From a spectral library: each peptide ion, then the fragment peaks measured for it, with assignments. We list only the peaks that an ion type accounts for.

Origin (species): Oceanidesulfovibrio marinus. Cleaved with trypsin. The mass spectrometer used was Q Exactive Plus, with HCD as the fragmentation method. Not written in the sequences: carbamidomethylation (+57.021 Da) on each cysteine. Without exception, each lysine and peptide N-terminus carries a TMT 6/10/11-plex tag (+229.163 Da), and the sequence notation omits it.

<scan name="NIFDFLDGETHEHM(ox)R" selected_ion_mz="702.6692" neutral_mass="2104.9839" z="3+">
<mz_array>1094.570 1063.451 948.426 866.460 762.364 719.390 681.335 661.318 604.364 588.255 524.256 506.715 474.717 459.211 457.297 413.684 395.214 381.685 363.159 344.213 331.161 230.170 175.119 120.081 110.071</mz_array>
<intensity_array>17 14 8 36 13 76 40 20 10 11 15 15 19 11 20 11 13 10 11 16 10 71 57 100 37</intensity_array>
<ion>"b7" "y9-CH4SO" "y8-CH4SO" "b5" "y6-CH4SO" "b4" "parent-CH4SO 3+" "y5-CH4SO" "b3" "y4" "y4-CH4SO" "y8 2+" "y8-CH4SO 2+" "y3" "b2" "y6 2+" "y3-CH4SO" "y6-CH4SO 2+" "y5 2+" "b1" "y5-CH4SO 2+" "whole tag" "y1" "immonium F" "immonium H"</ion>
</scan>
ID confidence: firm, 99%

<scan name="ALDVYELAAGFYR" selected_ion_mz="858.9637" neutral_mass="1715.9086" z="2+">
<mz_array>1417.710 1416.714 1303.621 1188.604 1104.612 1089.532 1033.579 926.473 920.495 850.459 849.956 797.432 791.448 684.345 628.384 529.318 414.290 386.295 321.155 301.207 273.212 230.170 175.119 136.076 120.081 102.055</mz_array>
<intensity_array>8 7 11 28 9 9 7 5 18 6 5 15 8 5 14 58 16 5 11 34 14 43 27 100 14 7</intensity_array>
<ion>"y12 isotope" "y12" "y11" "y10" "b8" "y9" "b7" "y8" "b6" "parent-H2O 2+ isotope" "parent-H2O 2+" "y7" "b5" "y6" "b4" "b3" "b2" "a2" "y2-NH3" "b1" "a1" "whole tag" "y1" "immonium Y" "immonium F" "immonium E"</ion>
</scan>
ID confidence: firm, 99%

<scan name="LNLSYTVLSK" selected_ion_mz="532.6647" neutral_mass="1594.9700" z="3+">
<mz_array>1020.591 1002.580 921.523 903.513 893.523 820.475 802.464 792.480 776.507 675.459 657.454 657.410 639.401 576.391 570.380 558.380 542.385 463.307 457.296 376.275 343.253 329.228 230.170 201.123 173.128 136.076</mz_array>
<intensity_array>6 4 19 26 2 17 3 3 4 13 17 23 16 70 21 5 4 100 11 50 5 23 15 7 10 47</intensity_array>
<ion>"b7" "b7-H2O" "b6" "b6-H2O" "a6" "b5" "b5-H2O" "a5" "y5" "y4" "y4-H2O" "b4" "b4-H2O" "y3" "b3" "y3-H2O" "a3" "y2" "b2" "y1" "b1" "y4-H2O 2+" "whole tag" "internal LS" "internal LS-CO" "immonium Y"</ion>
</scan>
ID confidence: firm, 99%

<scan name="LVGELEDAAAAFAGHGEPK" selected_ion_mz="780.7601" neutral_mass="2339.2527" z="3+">
<mz_array>1544.813 1487.796 1416.761 1269.689 1213.653 1198.650 1142.617 1127.612 1071.577 1056.575 999.510 985.540 934.472 924.510 870.520 869.950 853.471 841.443 796.450 774.755 741.470 678.365 659.392 642.849 628.386 607.331 602.370 584.359 571.811 536.292 473.328 462.757 442.321 427.239 398.728 381.151 376.275 358.160 343.253 324.129 315.259 245.076 230.170 214.118 195.087 167.093 120.081 110.071</mz_array>
<intensity_array>11 6 5 14 3 11 6 10 12 10 3 18 16 19 4 7 29 7 13 16 12 6 60 3 14 7 11 6 8 16 100 13 14 21 39 5 9 6 16 5 6 6 17 3 11 7 15 34</intensity_array>
<ion>"b14" "b13" "b12" "b11" "y10" "b10" "y9" "b9" "y8" "b8" "y18 2+" "b7" "b17 2+" "y7" "b6" "b16 2+" "y6" "b15 2+" "y5" "parent-H2O 3+" "b5" "y12 2+" "y4" "y11 2+" "b4" "y10 2+" "y3" "y3-H2O" "y9 2+" "y8 2+" "y2" "y7 2+" "b2" "y6 2+" "y5 2+" "internal GHGE" "y1" "internal LED" "b1" "internal HGE" "a1" "internal ED" "whole tag" "internal AAA" "internal GH" "internal GH-CO" "immonium F" "immonium H"</ion>
</scan>
ID confidence: firm, 99%

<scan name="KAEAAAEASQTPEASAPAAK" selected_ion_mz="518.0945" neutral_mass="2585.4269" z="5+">
<mz_array>844.510 773.472 758.923 749.917 708.399 699.394 686.441 644.370 635.364 615.403 600.853 591.848 565.335 535.806 500.814 465.295 456.209 447.313 429.776 394.258 385.172 376.276 308.205 298.140 230.170 227.103 224.160 216.098 201.087 199.108 181.097 169.097 159.076 141.102 102.055 101.071</mz_array>
<intensity_array>6 7 21 10 27 19 7 31 28 83 72 4 100 13 44 28 15 81 8 5 8 53 76 31 9 36 6 8 4 17 4 19 3 19 8 9</intensity_array>
<ion>"y7" "y6" "b11 2+" "b11-H2O 2+" "b10 2+" "b10-H2O 2+" "y5" "b9 2+" "b9-H2O 2+" "y4" "b8 2+" "b8-H2O 2+" "b7 2+" "y9 2+" "b6 2+" "b5 2+" "internal QTPE" "y2" "b4 2+" "b3 2+" "internal PEAS" "y1" "y4 2+" "internal PEA" "whole tag" "internal PE" "y2 2+" "internal SQ" "internal AE" "internal TP" "internal TP-H2O" "internal AP" "internal AS" "internal AP-CO" "immonium E" "immonium Q"</ion>
</scan>
ID confidence: firm, 99%